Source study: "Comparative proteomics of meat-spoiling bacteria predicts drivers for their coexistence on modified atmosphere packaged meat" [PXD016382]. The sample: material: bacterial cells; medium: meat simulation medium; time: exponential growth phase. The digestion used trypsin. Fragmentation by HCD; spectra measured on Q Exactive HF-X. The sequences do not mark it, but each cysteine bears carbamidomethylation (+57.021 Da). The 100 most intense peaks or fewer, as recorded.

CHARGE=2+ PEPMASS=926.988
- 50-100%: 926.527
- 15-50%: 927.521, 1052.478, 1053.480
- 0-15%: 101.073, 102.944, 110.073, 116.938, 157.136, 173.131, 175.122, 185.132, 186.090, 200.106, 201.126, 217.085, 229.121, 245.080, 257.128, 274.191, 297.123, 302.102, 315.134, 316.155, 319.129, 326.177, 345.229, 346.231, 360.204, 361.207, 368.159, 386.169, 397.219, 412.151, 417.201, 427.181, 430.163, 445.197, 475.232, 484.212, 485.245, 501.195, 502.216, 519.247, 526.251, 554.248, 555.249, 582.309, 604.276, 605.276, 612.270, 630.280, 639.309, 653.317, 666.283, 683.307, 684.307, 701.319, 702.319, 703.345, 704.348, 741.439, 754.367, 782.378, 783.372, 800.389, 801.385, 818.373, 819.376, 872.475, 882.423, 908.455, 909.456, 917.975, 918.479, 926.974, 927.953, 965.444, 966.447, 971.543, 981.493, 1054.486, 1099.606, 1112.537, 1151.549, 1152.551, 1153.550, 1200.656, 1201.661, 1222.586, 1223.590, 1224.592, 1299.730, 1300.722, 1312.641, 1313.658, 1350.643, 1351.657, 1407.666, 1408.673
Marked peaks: [(175.122, "y(1) +R"), (274.191, "y(2) +V"), (741.439, "y(7)"), (872.475, "y(8) +M"), (971.543, "y(9) +V"), (1099.606, "y(10) +Q"), (1200.656, "y(11) +T"), (1299.730, "y(12) +V"), (554.248, "b(5)"), (653.317, "b(6) +V"), (754.367, "b(7) +T"), (882.423, "b(8) +Q"), (981.493, "b(9) +V"), (1112.537, "b(10) +M"), (1151.549, "b(11)-18"), (526.251, "a(5)"), (917.975, "p-18^2"), (101.073, "immonium Q"), (110.073, "immonium H"), (555.249, "b(5) iso1"), (918.479, "p-18^2 iso1"), (1152.551, "b(11)-18 iso1"), (1153.550, "b(11)-18 iso2"), (1201.661, "y(11) iso1"), (1300.722, "y(12) iso1")]
Matches:
  MT[Formyl]VGHVTQVMGPVVDVR - 50%
  [Formyl]-MTVGHVTQVMGPVVDVR - 35%
Protein's organism: Brochothrix thermosphacta
Observed mass: 1851.961 Da